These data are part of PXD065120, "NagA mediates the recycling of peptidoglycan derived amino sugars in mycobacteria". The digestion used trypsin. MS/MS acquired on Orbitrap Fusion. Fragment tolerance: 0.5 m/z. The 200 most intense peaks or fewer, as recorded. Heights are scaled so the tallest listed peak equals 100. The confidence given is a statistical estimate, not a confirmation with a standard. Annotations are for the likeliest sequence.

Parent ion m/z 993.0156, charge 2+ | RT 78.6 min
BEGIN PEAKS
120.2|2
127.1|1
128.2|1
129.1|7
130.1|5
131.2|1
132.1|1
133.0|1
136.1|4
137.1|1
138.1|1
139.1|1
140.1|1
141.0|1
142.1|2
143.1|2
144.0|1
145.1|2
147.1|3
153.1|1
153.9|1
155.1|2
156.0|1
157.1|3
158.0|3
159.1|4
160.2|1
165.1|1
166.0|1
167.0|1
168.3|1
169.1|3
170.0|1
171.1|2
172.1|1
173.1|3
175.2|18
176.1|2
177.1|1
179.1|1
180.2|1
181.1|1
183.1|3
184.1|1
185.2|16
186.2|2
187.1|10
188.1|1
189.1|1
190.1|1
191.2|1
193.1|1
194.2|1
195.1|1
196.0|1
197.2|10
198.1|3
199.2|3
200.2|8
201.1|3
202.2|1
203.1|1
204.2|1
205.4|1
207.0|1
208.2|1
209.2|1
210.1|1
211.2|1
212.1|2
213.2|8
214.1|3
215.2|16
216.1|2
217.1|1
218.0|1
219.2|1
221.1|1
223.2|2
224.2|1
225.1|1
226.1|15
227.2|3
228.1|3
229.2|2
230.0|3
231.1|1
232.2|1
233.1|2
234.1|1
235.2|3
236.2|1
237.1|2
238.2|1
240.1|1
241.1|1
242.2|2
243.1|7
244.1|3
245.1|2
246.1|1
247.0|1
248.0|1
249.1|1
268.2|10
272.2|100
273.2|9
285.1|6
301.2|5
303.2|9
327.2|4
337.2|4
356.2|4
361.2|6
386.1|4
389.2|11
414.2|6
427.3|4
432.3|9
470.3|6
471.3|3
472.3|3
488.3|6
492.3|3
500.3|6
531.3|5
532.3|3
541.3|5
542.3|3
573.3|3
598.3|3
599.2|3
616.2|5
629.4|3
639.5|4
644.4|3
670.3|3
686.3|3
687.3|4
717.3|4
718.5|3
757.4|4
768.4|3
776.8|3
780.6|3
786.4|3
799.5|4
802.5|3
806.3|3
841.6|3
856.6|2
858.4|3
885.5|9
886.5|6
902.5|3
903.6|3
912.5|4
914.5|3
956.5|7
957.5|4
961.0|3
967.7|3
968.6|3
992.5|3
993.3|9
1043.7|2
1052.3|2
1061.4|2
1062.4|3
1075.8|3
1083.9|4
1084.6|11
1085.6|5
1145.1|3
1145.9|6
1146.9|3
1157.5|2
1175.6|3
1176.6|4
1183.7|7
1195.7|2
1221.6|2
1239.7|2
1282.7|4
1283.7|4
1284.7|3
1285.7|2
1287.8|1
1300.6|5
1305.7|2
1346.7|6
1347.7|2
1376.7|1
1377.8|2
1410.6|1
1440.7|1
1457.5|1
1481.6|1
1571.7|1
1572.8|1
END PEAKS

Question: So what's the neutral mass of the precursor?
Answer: 1984.017 Da. Working: subtract the proton mass 1.00728 from the m/z, then multiply by 2.

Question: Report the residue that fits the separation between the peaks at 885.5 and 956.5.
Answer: A gap of 71.0 fits alanine (A), residue mass 71.0.

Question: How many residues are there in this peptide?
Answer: Length: 18 residues.

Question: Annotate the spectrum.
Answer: [(175.2, "y(1) +R"), (272.2, "y(2) +P"), (500.3, "y(4) +ID"), (686.3, "y(5) +W"), (757.4, "y(6) +A"), (885.5, "y(8) +GA"), (956.5, "y(9) +A"), (1084.6, "y(10) +Q"), (1183.7, "y(11) +V"), (1346.7, "y(12) +Y"), (215.2, "b(2) +LT"), (414.2, "b(4) +AQ"), (639.5, "b(6) +PQ"), (802.5, "b(7) +Y"), (197.2, "b(2)-H2O"), (268.2, "b(3)-H2O"), (1282.7, "b(13)-NH3"), (187.1, "a(2)"), (136.1, "immonium Y"), (159.1, "immonium W"), (886.5, "y(8) isotope"), (957.5, "y(9) isotope"), (1085.6, "y(10) isotope"), (1347.7, "y(12) isotope")]

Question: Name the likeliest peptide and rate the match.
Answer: LTAQPQYVQAGAAWIDPR [almost certain]

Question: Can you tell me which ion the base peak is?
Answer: You are looking at y(2) at m/z 272.2, which corresponds to the last 2 residues (PR), charge 1+.